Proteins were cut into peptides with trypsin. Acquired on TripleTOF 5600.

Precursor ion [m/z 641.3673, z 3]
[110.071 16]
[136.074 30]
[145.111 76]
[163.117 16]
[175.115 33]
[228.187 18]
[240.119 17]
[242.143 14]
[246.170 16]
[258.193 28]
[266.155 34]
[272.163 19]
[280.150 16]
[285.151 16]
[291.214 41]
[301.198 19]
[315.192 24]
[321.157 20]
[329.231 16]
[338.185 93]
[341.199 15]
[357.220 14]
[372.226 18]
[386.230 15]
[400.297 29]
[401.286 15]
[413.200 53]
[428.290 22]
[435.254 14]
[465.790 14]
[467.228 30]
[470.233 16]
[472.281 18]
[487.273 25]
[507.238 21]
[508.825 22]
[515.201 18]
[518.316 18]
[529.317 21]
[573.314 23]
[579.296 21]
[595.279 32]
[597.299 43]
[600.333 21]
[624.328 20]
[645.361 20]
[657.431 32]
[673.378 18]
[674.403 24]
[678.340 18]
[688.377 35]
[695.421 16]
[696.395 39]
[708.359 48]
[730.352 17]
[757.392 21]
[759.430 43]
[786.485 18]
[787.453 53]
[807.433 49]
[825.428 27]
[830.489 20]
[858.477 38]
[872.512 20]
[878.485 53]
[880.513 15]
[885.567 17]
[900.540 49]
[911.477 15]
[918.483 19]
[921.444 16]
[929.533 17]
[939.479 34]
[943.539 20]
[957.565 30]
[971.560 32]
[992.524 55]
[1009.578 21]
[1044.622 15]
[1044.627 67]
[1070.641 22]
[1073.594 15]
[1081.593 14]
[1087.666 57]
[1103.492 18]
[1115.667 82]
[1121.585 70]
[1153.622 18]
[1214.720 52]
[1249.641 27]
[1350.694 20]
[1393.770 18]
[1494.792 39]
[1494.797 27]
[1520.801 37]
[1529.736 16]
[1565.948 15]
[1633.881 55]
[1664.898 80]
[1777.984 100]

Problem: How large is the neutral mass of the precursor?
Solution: 1921.080 Da, which is the difference m/z − 1.00728 multiplied by 3.

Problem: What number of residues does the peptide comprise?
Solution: Residues: 14.

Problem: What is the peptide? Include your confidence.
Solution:
1) [iTRAQ4plex]-LGITK[iTRAQ4plex]ENAVIQEYR (99%)

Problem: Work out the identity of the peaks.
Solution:
* 338.185 = y2
* 1115.667 = b8
* 1664.898 = y13
* 1044.627 = b7
* 1087.666 = a8
* 992.524 = y8
* 878.485 = y7
* 1214.720 = b9
* 807.433 = y6
* 708.359 = y5
* 688.377 = y10-18^2
* 595.279 = y4
* 467.228 = y3
* 136.074 = Y immonium
* 400.297 = a3
* 258.193 = b1
* 1494.797 = y11
* 321.157 = y2-17
* 1393.770 = y10
* 465.790 = b6^2

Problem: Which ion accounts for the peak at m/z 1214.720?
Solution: m/z: 1214.720 | Ion: b9 | Description: the first 9 residues (LGITKENAV), charge 1+